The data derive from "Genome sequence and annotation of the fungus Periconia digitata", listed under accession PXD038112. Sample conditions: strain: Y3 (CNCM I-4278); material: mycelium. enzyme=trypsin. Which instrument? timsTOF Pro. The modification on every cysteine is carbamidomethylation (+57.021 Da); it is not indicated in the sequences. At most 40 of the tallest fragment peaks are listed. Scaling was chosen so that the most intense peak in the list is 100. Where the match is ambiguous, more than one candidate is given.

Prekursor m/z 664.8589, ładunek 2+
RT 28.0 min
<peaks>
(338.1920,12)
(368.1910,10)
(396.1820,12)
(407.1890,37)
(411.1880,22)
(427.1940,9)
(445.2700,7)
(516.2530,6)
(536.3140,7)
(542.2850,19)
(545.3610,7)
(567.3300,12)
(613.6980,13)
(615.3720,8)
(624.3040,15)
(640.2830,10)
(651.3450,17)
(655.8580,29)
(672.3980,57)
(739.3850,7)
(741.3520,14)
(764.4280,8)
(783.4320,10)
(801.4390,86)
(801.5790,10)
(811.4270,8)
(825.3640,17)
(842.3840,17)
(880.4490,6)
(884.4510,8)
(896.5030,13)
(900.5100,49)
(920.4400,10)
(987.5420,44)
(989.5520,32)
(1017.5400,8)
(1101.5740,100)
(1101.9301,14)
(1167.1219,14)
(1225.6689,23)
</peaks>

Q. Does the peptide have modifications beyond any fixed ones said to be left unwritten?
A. No modifications to list.

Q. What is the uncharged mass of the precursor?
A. Subtract 1.00728 from the m/z and multiply the result by 2: 1327.703 Da.

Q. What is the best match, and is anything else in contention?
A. NLNSVEGAVNALK, probability 99%

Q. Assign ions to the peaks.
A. b4-H2O = 411.1880, y4 = 445.2700, y11-H2O²⁺ = 542.2850, y6 = 615.3720, b6-NH3 = 640.2830, p-H2O²⁺ = 655.8580, y7 = 672.3980, y8-H2O = 783.4320, y8 = 801.4390, b9 = 884.4510, y9 = 900.5100, y10 = 987.5420, y11 = 1101.5740

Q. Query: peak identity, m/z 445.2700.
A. The m/z 445.2700 peak is y4, meaning the last 4 residues (NALK), charge 1+.